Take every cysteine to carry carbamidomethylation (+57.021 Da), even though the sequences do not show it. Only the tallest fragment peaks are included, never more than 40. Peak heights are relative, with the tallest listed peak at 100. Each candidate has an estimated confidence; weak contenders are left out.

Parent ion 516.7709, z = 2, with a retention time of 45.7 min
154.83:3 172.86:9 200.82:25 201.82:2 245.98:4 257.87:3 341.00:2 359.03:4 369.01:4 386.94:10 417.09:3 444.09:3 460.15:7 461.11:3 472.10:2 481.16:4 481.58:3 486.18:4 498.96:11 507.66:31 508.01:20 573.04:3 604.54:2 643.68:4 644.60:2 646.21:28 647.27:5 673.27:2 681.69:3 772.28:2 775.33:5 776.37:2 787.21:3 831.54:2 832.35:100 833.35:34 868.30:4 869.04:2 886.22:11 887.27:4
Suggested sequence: AEGEWTLVK (almost certain, 99%)
PTMs: none
Elemental formula: C47H73N11O15
Calculated mass: 1031.5288 Da
Error: -1.5 ppm
Matched intensity: 79%
Backbone bonds with an ion: 7 of 8
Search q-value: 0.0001
Neutral mass: 1031.527 Da
Peak annotations: 245.98: y2 +VK; 460.15: y4 +TL; 646.21: y5 +W; 775.33: y6 +E; 832.35: y7 +G; 481.16: y8²⁺ +E; 200.82: b2 +AE; 257.87: b3 +G; 386.94: b4 +E; 573.04: b5 +W; 787.21: b7 +TL; 886.22: b8 +V; 341.00: y3-H2O; 369.01: b4-H2O; 868.30: b8-H2O; 172.86: a2; 507.66: p-H2O²⁺; 647.27: y5 M+1; 776.37: y6 M+1; 833.35: y7 M+1; 887.27: b8 M+1

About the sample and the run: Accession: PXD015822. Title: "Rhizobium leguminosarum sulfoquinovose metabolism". Source species: Rhizobium cf. leguminosarum. Protease used: trypsin. How were the spectra acquired? On LTQ Orbitrap Elite, using CID. MS2 resolution: low (0.5 m/z tolerance).